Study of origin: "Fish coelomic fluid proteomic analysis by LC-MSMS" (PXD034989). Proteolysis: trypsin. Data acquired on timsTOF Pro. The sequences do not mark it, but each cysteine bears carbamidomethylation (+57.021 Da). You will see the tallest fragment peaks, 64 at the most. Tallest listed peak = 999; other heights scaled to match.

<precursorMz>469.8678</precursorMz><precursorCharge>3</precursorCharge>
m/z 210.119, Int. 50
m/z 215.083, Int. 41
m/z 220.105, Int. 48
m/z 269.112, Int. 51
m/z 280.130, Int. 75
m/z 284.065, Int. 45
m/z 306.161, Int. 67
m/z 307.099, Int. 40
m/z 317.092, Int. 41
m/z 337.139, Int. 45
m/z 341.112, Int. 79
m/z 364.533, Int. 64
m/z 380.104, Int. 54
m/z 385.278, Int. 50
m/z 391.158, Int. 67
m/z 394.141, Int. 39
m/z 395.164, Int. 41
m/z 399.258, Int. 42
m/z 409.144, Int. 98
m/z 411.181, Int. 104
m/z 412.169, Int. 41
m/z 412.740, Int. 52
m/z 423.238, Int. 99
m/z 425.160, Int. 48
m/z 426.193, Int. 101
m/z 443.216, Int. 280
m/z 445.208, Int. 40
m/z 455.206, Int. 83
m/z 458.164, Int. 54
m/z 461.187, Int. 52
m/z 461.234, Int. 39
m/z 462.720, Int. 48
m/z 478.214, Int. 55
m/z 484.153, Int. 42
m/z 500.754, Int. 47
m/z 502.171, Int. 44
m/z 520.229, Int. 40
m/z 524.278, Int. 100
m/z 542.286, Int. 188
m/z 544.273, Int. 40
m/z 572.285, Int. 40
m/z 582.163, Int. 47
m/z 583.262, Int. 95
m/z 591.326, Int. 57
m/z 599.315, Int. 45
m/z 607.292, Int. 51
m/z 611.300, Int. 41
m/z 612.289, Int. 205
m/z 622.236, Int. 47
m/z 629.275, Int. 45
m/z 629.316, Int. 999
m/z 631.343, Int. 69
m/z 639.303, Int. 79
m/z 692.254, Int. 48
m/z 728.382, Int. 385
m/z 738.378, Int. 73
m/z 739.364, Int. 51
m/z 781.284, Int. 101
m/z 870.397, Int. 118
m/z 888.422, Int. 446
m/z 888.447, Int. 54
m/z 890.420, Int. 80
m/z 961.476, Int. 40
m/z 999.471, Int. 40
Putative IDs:
1. CSSGQCVSVHMR (99%)
PTMs: only the fixed ones
Chemical formula: C53H90N20O19S3
Theoretical neutral mass: 1406.5853 Da
Mass error: -2.7 ppm
Cleavages seen: 6 of 11
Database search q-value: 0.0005
Fragment matches:
mz,ion
306.161,y(2)
443.216,y(3)
542.286,y(4)
629.316,y(5)
728.382,y(6)
888.422,y(7)
426.193,y(3)-NH3
524.278,y(4)-H2O
611.300,y(5)-H2O
612.289,y(5)-NH3
870.397,y(7)-H2O
317.092,b(3)-H2O
502.171,b(5)-H2O
455.206,int SVHM